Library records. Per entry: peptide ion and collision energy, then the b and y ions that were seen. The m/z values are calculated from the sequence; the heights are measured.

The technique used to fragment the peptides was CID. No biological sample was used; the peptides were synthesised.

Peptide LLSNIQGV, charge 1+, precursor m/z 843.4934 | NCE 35
303.166 8 y3
314.207 2 b3
416.250 8 y4
428.250 32 b4
530.293 5 y5
541.334 100 b5
617.325 21 y6
669.393 52 b6
726.414 21 b7
730.409 1 y7

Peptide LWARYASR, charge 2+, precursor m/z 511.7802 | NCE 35
175.119 42 y1
262.151 8 y2
300.171 50 b2
326.680 6 y5(2+)
333.188 14 y3
362.198 19 y6(2+)
371.208 11 b3
381.208 3 b6(2+)
424.724 3 b7(2+)
455.238 28 y7(2+)
496.251 100 y4
527.309 19 b4
652.353 3 y5
690.372 11 b5
723.390 11 y6
761.409 31 b6
848.441 75 b7

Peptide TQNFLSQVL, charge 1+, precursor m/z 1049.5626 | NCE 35
446.261 1 y4
491.225 4 b4
559.345 3 y5
604.309 11 b5
691.341 5 b6
706.413 3 y6
819.400 21 b7
820.456 6 y7
918.468 100 b8

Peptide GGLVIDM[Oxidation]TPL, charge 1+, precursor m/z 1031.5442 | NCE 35
477.238 5 y4
555.314 2 b6
592.265 6 y5
702.349 12 b7
705.349 13 y6
803.397 100 b8
804.417 9 y7
900.450 4 b9
917.501 2 y8

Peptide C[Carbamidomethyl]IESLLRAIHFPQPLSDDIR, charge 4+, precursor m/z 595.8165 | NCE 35
175.119 1 y1
274.122 5 b2
288.203 52 y2
398.553 1 b10(3+)
403.165 6 b3
408.217 14 y7(2+)
436.737 1 b7(2+)
442.226 2 y11(3+)
447.576 3 b11(3+)
472.255 4 b8(2+)
479.921 1 y12(3+)
479.927 3 b12(3+)
490.197 1 b4
503.600 2 y13(3+)
518.257 6 y4
520.772 15 y9(2+)
522.613 76 b13(3+)
528.797 14 b9(2+)
554.964 6 b14(3+)
555.634 3 y14(3+)
605.289 34 y5
621.670 5 b16(3+)
631.023 2 y16(3+)
660.034 9 y17(3+)
662.836 3 y11(2+)
670.861 22 b11(2+)
698.354 47 b18(3+)
703.048 74 y18(3+)
716.365 4 b6
718.373 7 y6
719.387 6 b12(2+)
736.049 2 b19(3+)
740.743 5 y19(3+)
754.896 3 y13(2+)
783.417 100 b13(2+)
815.426 38 y7
888.485 11 b15(2+)
889.489 4 y15(2+)
943.484 2 y8
1040.537 3 y9
1056.587 3 b9

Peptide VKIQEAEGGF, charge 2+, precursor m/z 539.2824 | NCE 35
166.086 43 y1
223.108 19 y2
228.171 26 b2
280.129 44 y3
335.200 1 b6(2+)
341.255 12 b3
399.721 3 b7(2+)
409.172 40 y4
428.232 1 b8(2+)
456.743 65 b9(2+)
469.313 59 b4
480.209 56 y5
489.748 3 y9(2+)
598.356 56 b5
609.251 79 y6
669.393 59 b6
737.310 18 y7
798.436 100 b7
850.394 63 y8
855.457 21 b8
912.479 66 b9
978.489 1 y9

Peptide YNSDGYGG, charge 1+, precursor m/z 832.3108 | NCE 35
278.114 6 b2
296.124 2 y3
353.146 2 y4
365.146 3 b3
468.173 8 y5
480.173 30 b4
537.194 24 b5
555.205 43 y6
669.247 2 y7
700.257 100 b6
757.279 29 b7

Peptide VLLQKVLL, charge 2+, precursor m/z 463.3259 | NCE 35
132.102 2 y1
213.160 37 b2
236.678 55 y4(2+)
245.186 16 y2
326.244 11 b3
341.237 4 b6(2+)
344.254 4 y3
357.250 27 y6(2+)
397.779 14 b7(2+)
413.792 7 y7(2+)
454.302 76 b4
472.349 9 y4
582.397 7 b5
600.408 23 y5
681.466 28 b6
713.492 100 y6
794.550 40 b7
826.576 5 y7